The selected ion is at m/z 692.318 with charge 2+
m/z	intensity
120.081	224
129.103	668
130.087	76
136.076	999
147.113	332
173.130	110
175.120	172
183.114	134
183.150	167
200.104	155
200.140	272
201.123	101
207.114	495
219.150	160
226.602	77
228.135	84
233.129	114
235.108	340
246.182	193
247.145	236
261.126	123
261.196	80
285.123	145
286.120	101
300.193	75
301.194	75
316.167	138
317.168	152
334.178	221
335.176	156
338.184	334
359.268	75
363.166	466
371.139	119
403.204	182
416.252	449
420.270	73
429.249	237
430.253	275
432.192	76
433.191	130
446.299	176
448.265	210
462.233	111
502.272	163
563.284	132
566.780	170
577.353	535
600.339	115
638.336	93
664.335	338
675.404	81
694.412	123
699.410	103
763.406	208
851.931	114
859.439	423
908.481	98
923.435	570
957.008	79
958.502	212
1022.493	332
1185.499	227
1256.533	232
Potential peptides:
#1 KAYFEEYDYR	0.90
Mods: none
Elemental formula: C65H86N14O20
Calculated monoisotopic mass: 1382.6143 Da
Cleavages seen: 3 of 9
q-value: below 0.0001
Precursor neutral mass: 1382.621 Da
Stretches of unproven order: K1-A2, Y3-D8
Fragment assignments: 175.120 y1; 338.184 y2; 200.140 b2; 183.114 b2-NH3; 120.081 F immonium; 136.076 Y immonium
Likely interfering peptide: YAQVC(+57.02)VTM(+15.99)PTAK [z=2] - 147.113 y1; 235.108 b2; 363.166 b3; 416.252 y4; 462.233 b4; 563.284 y5; 664.335 y6; 763.406 y7; 923.435 y8

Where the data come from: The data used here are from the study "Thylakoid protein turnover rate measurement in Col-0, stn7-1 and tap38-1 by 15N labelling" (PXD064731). Sample from Arabidopsis thaliana. Sample details: strain: Col-0; genotype: wild type; treatment: 15N metabolic labelling. The peptides result from digestion with trypsin. Setup: Orbitrap Exploris 240, HCD.